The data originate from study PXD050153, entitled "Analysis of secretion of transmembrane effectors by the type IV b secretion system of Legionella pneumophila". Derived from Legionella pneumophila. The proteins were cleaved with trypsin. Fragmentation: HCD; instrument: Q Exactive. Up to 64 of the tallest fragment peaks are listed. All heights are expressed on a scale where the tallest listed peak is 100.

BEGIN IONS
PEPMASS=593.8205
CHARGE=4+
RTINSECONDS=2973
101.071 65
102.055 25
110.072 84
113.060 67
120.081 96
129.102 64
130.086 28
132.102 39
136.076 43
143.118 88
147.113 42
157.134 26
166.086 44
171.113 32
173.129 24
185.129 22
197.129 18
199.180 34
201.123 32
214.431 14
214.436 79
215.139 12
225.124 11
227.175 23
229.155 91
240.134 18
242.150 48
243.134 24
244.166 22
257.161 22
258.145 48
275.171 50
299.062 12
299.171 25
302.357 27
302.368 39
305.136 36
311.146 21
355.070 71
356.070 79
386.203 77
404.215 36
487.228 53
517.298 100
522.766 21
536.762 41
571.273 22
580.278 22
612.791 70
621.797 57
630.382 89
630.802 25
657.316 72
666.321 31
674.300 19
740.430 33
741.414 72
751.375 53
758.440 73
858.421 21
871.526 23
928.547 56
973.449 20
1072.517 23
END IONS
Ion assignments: y1 = 147.113 | y2 = 275.171 | y3 = 404.215 | y4 = 517.298 | y5 = 630.382 | y6 = 758.440 | y7 = 871.526 | y8 = 928.547 | b6 = 674.300 | b8 = 858.421 | b9 = 973.449 | b9(2+) = 487.228 | b10 = 1072.517 | b10(2+) = 536.762 | b11(2+) = 580.278 | b12(2+) = 630.802 | b13(2+) = 666.321 | b15(2+) = 751.375 | y1-NH3 = 130.086 | y2-H2O = 257.161 | y2-NH3 = 258.145 | y3-H2O = 386.203 | y6-H2O = 740.430 | y6-NH3 = 741.414 | b11-H2O(2+) = 571.273 | b12-H2O(2+) = 621.797 | b13-H2O(2+) = 657.316 | a2 = 129.102 | internal LG-CO = 143.118 | internal LA-CO = 157.134 | internal LG = 171.113 | internal LA = 185.129 | internal IL-CO = 199.180 | internal LE-CO = 215.139 | internal LE-H2O = 225.124 | internal IL = 227.175 | internal IQ = 242.150 | internal LE = 243.134 | internal GIQ = 299.171 | immonium Q = 101.071 | immonium E = 102.055 | immonium H = 110.072
Top candidate: GVHENHLADVSTALGIQILEQK
Estimated confidence: 0.99
PTMs: none
Molecular formula: C103H170N30O34
Calculated monoisotopic mass: 2371.2496 Da
Error: +1.4 ppm
Intensity explained: 65%
Observed mass: 2371.253 Da